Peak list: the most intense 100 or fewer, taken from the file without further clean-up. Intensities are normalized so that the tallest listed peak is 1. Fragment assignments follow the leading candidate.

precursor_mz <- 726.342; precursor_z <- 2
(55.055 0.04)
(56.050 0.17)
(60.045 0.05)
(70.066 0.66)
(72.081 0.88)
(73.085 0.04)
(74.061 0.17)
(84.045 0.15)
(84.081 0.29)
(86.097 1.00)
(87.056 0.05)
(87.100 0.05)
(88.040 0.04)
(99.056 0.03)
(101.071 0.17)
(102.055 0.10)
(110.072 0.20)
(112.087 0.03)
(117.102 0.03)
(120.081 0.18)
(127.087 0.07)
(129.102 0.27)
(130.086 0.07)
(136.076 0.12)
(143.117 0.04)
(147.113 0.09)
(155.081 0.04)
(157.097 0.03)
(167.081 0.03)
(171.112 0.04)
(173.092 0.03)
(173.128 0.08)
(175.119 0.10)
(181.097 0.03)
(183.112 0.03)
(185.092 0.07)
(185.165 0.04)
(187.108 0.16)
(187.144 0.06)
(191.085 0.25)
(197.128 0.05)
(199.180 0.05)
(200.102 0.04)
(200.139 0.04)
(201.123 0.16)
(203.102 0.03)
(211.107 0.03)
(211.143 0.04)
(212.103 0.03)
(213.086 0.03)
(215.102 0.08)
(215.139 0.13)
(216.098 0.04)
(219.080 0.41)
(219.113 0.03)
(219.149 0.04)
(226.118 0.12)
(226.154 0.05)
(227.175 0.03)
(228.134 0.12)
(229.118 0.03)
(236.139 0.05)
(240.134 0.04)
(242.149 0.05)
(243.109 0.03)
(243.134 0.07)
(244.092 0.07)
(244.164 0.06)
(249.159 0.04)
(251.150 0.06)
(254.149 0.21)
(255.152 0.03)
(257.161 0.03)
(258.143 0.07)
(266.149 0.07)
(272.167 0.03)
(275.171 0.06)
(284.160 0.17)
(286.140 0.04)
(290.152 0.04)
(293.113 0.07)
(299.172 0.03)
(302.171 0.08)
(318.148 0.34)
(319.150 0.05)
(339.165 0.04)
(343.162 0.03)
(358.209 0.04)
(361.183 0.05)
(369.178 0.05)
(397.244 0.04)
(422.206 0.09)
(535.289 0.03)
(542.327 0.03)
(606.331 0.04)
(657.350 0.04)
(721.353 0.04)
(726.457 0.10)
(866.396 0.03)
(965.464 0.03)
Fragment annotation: 147.113 y1; 275.171 y2; 422.206 y3; 535.289 y4; 606.331 y5; 721.353 y6; 361.183 y6 2+; 219.080 b2; 318.148 b3; 129.102 y1-H2O; 130.086 y1-NH3; 257.161 y2-H2O; 258.143 y2-NH3; 358.209 y3-CH4SO; 542.327 y5-CH4SO; 155.081 b2-CH4SO; 254.149 b3-CH4SO; 191.085 a2; 290.152 a3; 286.140 DAV internal; 299.172 AVQ internal; 343.162 VQD internal; 72.081 imm. V; 84.045 imm. Q-NH3; 84.081 imm. K-NH3; 86.097 imm. L/I; 88.040 imm. D; 101.071 imm. Q; 73.085 imm. V iso1; 87.100 imm. L/I iso1; 255.152 b3-CH4SO iso1; 319.150 b3 iso1
Proposed sequence: M(ox)AVQDAVDALM(ox)QK
Confidence: very strong, 99%
Alternative assignments: -
Explained intensity: 50% | Bonds covered: 8 of 12 | Protein: Ran GTPase-activating protein 1 (RANGAP1, P46060) | Taxon: Homo sapiens | Observed mass: 1450.669 Da | Order taken from the database: M1-A2, Q4-V7

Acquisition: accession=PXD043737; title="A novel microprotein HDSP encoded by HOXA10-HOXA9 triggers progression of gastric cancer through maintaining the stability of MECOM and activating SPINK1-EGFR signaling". Sample: Homo sapiens. The enzyme used for digestion was trypsin. Peptides were fragmented with HCD and the spectra were recorded on Q Exactive HF.